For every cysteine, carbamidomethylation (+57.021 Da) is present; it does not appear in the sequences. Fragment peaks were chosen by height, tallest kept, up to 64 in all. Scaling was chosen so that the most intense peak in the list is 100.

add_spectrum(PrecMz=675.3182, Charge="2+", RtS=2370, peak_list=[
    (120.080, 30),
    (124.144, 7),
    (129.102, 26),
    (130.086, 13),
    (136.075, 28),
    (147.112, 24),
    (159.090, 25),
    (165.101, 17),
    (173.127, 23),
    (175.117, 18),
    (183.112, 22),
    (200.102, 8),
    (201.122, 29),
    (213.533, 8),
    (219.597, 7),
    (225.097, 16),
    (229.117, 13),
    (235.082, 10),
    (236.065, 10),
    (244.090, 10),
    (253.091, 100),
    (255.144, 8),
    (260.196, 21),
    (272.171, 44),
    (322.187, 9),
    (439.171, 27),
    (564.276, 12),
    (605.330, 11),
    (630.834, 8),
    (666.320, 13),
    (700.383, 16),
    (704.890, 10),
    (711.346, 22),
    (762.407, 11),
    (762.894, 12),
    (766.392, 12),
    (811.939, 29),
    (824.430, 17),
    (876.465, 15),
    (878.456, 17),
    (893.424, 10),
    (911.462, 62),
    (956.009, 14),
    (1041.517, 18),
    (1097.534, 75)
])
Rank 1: DHWSIFYEPR (confidence 0.99)
Mods: none
Theoretical neutral mass: 1348.6200 Da
Share of listed intensity explained: 62%
Backbone bonds with an ion: 7 of 9
Neutral mass: 1348.622 Da
Termini: one end was not made by the enzyme
Annotation: 120.080 is imm F | 136.075 is imm Y | 159.090 is imm W | 173.127 is SI-CO internal | 175.117 is y1 | 183.112 is SI-H2O internal | 201.122 is SI internal | 225.097 is a2 | 235.082 is b2-H2O | 253.091 is b2 | 255.144 is y2-NH3 | 272.171 is y2 | 439.171 is b3 | 564.276 is y4 | 666.320 is prec-H2O++ | 711.346 is y5 | 824.430 is y6 | 911.462 is y7 | 1097.534 is y8

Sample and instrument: Peptides were generated by digestion with trypsin. Mass spectrometer Orbitrap Exploris 480, fragmentation HCD.